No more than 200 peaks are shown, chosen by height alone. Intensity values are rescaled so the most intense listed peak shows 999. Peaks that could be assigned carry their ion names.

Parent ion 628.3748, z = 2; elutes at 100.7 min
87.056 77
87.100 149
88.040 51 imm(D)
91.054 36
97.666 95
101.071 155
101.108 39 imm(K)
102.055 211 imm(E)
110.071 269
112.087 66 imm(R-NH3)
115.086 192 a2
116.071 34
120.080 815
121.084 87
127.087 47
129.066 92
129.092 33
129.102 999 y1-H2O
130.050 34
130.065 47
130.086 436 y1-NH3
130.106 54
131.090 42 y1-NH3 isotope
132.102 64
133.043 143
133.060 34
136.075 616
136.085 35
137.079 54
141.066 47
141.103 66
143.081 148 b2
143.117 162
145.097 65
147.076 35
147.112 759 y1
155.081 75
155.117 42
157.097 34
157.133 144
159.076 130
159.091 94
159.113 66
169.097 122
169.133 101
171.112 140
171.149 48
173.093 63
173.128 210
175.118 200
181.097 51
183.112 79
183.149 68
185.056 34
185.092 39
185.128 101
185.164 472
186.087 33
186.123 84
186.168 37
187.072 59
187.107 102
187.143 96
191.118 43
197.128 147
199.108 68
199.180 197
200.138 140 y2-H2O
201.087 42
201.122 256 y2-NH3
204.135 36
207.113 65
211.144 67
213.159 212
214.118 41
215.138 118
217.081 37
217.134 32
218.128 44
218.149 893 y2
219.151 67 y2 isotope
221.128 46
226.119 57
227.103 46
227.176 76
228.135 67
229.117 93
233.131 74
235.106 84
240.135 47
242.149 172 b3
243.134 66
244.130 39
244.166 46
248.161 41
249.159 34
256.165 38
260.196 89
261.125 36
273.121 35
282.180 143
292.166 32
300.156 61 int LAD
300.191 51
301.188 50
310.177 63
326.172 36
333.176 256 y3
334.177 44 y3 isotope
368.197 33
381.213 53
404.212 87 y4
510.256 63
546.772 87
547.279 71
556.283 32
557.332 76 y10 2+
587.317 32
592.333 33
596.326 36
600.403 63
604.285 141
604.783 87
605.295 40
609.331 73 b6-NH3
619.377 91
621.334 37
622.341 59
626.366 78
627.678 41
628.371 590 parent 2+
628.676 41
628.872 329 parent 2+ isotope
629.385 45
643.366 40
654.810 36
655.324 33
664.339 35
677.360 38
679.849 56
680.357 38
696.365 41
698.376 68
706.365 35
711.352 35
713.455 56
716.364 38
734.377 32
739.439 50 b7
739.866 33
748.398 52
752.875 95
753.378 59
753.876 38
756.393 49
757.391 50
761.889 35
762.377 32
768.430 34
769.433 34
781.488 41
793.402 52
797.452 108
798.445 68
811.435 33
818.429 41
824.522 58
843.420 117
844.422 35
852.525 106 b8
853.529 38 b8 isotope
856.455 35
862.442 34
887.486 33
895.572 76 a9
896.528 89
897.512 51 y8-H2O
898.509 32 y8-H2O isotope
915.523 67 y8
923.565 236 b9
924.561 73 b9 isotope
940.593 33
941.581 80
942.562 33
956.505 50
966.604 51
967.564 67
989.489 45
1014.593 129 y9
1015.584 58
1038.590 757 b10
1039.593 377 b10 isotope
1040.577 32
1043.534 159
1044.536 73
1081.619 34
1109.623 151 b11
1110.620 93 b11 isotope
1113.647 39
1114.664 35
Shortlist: {"AAVVERLLADAK": 0.99}
Modifications: none
Chemical formula: C55H98N16O17
Monoisotopic mass: 1254.7296 Da
Precursor error: +4.3 ppm
Matched intensity: 40%
Backbone bonds with an ion: 8 of 11
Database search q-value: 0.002
Order not fixed by the main ion series: E5-L7

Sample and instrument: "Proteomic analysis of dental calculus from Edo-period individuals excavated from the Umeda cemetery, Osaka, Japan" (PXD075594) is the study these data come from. Sample details: organism: Homo sapiens; material: dental calculus (archaeological). Enzyme: trypsin. The mass spectrometer used was Q Exactive Plus, with HCD as the fragmentation method.